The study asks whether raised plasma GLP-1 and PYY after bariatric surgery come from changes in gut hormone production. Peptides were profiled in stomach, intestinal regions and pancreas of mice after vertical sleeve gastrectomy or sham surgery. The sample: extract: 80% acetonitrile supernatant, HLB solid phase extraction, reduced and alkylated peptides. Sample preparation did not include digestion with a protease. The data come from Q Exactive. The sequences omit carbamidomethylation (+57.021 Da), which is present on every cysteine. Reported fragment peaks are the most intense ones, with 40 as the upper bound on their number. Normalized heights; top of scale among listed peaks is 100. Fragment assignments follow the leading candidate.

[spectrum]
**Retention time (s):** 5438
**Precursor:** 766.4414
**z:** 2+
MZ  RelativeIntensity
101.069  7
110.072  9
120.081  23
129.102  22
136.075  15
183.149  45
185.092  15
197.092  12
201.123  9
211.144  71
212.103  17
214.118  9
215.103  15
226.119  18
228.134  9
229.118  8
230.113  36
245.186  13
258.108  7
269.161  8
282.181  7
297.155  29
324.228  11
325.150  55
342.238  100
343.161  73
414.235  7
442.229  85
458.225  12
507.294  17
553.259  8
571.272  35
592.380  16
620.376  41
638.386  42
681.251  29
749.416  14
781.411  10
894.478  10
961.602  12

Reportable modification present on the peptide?
Yes. Modification(s): acetylation on the N-terminus.

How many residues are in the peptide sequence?
15 residues in total.

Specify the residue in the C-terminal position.
Leucine or isoleucine (L/I).

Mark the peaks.
imm(Q) = 101.069, int PL-CO = 183.149, b2-H2O = 197.092, int VE-CO = 201.123, int PL = 211.144, int TQ-H2O = 212.103, b2 = 215.103, int PAG = 226.119, int QV = 228.134, int VE = 229.118, int TQ = 230.113, y2 = 245.186, int LPA = 282.181, int PAGA = 297.155, y3-H2O = 324.228, b3-H2O = 325.150, y3 = 342.238, b3 = 343.161, a4 = 414.235, b4 = 442.229, int TQVE = 458.225, int PAGAPL = 507.294, b5-H2O = 553.259, b5 = 571.272, y7 = 638.386, b7 = 781.411, y10 = 961.602

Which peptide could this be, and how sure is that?
1) [Acetyl]-ATQVEPLLPAGAPLL (99%)

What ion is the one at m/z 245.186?
m/z 245.186 represents y2, namely the last 2 residues (LL), charge 1+.

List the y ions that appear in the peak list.
y2, y3, y7 and y10.

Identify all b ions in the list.
b2, b3, b4, b5 and b7.